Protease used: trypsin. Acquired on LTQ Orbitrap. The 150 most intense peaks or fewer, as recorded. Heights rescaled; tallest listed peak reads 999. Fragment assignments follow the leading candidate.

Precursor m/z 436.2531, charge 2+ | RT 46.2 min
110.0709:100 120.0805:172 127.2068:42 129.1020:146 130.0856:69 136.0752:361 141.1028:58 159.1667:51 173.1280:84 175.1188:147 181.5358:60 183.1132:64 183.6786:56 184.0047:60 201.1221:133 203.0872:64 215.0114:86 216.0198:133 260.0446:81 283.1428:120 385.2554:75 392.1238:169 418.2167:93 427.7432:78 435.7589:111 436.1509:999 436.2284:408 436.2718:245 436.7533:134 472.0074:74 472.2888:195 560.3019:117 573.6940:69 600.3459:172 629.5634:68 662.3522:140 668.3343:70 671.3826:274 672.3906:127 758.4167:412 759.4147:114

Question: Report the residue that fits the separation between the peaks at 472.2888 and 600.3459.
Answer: The gap amounts to 128.0571; the matching residue is glutamine (Q) at residue mass 128.0586.

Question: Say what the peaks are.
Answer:
- y1 +R, 175.1188
- y3 +PL, 385.2554
- y4 +S, 472.2888
- y5 +Q, 600.3459
- y6 +A, 671.3826
- y7 +S, 758.4167
- b2 +LS, 201.1221
- b2-H2O, 183.1132
- a2, 173.1280
- prec-NH3^2+, 427.7432
- y6 iso1, 672.3906
- y7 iso1, 759.4147

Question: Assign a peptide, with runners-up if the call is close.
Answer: LSAQSPLR, 99%

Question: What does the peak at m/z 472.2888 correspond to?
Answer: What appears at m/z 472.2888 is y4, namely the last 4 residues (SPLR), charge 1+.

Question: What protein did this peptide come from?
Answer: ZFYVE26-like TPR repeats domain-containing protein (C24_LOCUS8816, A0A5S9X165), residues 536 to 543; it is shared, with other genes numbering 4.